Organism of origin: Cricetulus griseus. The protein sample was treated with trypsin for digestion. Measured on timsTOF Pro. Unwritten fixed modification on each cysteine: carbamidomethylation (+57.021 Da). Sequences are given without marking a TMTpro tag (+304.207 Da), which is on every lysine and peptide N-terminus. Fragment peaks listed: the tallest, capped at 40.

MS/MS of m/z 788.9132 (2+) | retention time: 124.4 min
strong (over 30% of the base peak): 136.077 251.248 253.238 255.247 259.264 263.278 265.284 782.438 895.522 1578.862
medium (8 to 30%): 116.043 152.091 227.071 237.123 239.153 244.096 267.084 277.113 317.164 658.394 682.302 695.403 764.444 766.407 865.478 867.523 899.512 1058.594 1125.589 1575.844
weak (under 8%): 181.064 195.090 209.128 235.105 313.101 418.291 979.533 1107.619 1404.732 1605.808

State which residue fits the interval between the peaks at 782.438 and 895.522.
Measured gap 113.084 versus residue mass 113.084: a match to leucine or isoleucine (L/I).

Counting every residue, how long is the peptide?
11 amino acid residues.

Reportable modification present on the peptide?
Negative.

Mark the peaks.
682.302 [y6], 418.291 [b1 +I], 695.403 [b3 +YN], 782.438 [b4 +S], 895.522 [b5 +I], 1058.594 [b6 +Y], 244.096 [y2-H2O], 867.523 [a5], 136.077 [imm. Y]

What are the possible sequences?
#1 IYNSIYIGSQD (99%)

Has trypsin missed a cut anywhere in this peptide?
Missed cleavages: none.

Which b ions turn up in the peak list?
b1, b3, b4, b5 and b6.

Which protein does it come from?
Splicing factor 3B subunit 1 (Sf3b1, A0A8C2MEL6), residues 1269 to 1279.